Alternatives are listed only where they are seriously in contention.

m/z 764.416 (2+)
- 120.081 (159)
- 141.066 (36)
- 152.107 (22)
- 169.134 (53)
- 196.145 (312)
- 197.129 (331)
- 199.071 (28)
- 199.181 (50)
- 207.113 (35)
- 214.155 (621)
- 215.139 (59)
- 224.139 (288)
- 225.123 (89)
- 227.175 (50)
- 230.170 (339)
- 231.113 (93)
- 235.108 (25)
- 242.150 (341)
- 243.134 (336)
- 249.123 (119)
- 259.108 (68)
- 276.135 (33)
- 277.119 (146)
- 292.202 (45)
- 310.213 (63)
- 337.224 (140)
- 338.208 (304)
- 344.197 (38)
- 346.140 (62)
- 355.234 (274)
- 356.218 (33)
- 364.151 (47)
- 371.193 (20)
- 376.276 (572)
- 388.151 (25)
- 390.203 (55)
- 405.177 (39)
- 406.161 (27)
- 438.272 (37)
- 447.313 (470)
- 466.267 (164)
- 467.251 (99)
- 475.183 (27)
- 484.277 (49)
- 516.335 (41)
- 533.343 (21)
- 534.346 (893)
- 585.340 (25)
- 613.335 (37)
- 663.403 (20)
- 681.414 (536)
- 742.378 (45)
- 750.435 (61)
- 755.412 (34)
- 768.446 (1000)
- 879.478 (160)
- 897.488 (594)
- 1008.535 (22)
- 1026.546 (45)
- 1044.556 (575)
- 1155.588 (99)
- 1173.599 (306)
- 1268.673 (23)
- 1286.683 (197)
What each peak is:
| m/z | ion |
|---|---|
| 768.45 | y5 |
| 534.35 | y3 |
| 214.16 | a2 |
| 897.49 | y6 |
| 1044.56 | y7 |
| 376.28 | y1 |
| 681.41 | y4 |
| 447.31 | y2 |
| 242.15 | b2 |
| 230.17 | cleaved tag |
| 243.13 | int. LE |
| 1173.60 | y8 |
| 338.21 | b3-17 |
| 224.14 | b2-18 |
| 355.23 | b3 |
| 1286.68 | y9 |
| 466.27 | b4-18 |
| 879.48 | y6-18 |
| 120.08 | immonium F |
| 277.12 | int. EF |
| 337.22 | b3-18 |
| 249.12 | int. EF-28 |
| 1155.59 | y8-18 |
| 467.25 | b4-17 |
| 225.12 | b2-17 |
| 259.11 | int. EF-18 |
| 346.14 | int. FES-18 |
| 750.44 | y5-18 |
| 215.14 | int. LE-28 |
| 390.20 | int. LEF |
| 199.18 | int. LL-28 |
| 227.18 | int. LL |
| 484.28 | b4 |
| 364.15 | int. FES |
| 742.38 | b6-18 |
| 1026.55 | y7-18 |
| 516.34 | y3-18 |
| 613.34 | b5-18 |
| 207.11 | int. SF-28 |
| 755.41 | p-18^2 |
| 356.22 | int. LLE |
| 406.16 | int. EFE |
| 388.15 | int. EFE-18 |
| 235.11 | int. SF |
| 1268.67 | y9-18 |
| 663.40 | y4-18 |
ID: QLLEFESFSAK(tmt)
P(correct): 99%
Close rivals: none
Mods: a TMT 6/10/11-plex tag on K11 | Monoisotopic mass: 1526.8183 Da | Matched intensity: 89% | Cleavages seen: 9 of 10 | Source protein: Peroxisomal 2,4-dienoyl-CoA reductase [(3E)-enoyl-CoA-producing] (Decr2, Q9WV68) | Residues: 281-291 | Protein's organism: Mus musculus

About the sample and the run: The sample was sourced from Mus musculus. Experimental condition: run type: fraction series; material: liver; genotype: Hlcs floxed; time: 24 h fasted; tmt mix: eGFP-injected control and iCre-injected Hlcs liver knockout; fraction: 13. Peptides were produced with trypsin as the protease. The instrument in this experiment was Orbitrap Fusion Lumos; ions were fragmented by HCD.